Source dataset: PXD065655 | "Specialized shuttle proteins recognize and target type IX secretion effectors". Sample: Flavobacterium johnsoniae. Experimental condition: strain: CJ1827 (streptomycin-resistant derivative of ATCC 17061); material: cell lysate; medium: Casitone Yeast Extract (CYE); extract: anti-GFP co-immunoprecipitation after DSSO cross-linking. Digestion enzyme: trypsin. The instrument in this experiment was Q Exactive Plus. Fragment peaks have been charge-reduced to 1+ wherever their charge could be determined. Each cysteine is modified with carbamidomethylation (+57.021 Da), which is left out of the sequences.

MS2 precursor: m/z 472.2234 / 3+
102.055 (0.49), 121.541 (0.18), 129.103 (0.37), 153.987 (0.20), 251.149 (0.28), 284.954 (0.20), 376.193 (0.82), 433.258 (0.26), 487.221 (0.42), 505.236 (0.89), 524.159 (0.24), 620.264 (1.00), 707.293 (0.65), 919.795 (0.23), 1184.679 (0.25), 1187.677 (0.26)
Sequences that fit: {"IHTVQESDENSR": "90%"}
Mods: none | Chemical formula: C56H91N19O24 | Intensity explained: 71% | Backbone bonds with an ion: 5 of 11 | Protein's organism: Flavobacterium johnsoniae | Neutral mass: 1413.648 Da
Fragment annotation: {"immonium E": 102.055, "b(2)": 251.149, "y(3)": 376.193, "b(4)-H2O": 433.258, "y(4)-H2O": 487.221, "y(4)": 505.236, "y(5)": 620.264, "y(6)": 707.293}